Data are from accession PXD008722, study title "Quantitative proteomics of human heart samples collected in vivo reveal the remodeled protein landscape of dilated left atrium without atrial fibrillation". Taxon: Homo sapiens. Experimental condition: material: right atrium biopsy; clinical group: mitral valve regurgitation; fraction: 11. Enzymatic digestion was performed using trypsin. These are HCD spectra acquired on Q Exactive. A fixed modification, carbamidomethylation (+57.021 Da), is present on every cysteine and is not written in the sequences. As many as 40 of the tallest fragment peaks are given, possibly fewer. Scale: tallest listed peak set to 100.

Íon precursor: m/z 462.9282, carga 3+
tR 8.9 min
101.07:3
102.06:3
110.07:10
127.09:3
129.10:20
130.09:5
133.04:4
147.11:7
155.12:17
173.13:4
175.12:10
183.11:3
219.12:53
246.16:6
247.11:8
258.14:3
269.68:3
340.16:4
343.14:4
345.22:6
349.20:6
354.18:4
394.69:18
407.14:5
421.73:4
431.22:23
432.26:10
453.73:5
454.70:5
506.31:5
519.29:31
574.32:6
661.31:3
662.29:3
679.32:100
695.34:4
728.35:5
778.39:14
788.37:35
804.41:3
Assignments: 147.11 is y1 +K | 574.32 is y5 | 804.41 is y7 +TE | 129.10 is y1-H2O | 130.09 is y1-NH3 | 258.14 is y2-H2O | 101.07 is imm(Q) | 102.06 is imm(E)
First choice: KRGLQTEAQVEK (90%)
Calculated monoisotopic mass: 1385.7627 Da
Intensity explained: 11%
Backbone bonds with an ion: 3 of 11
From protein: CTTNBP2 N-terminal-like protein (CTTNBP2NL, Q9P2B4)
Location: 226-237
Measured neutral mass: 1385.763 Da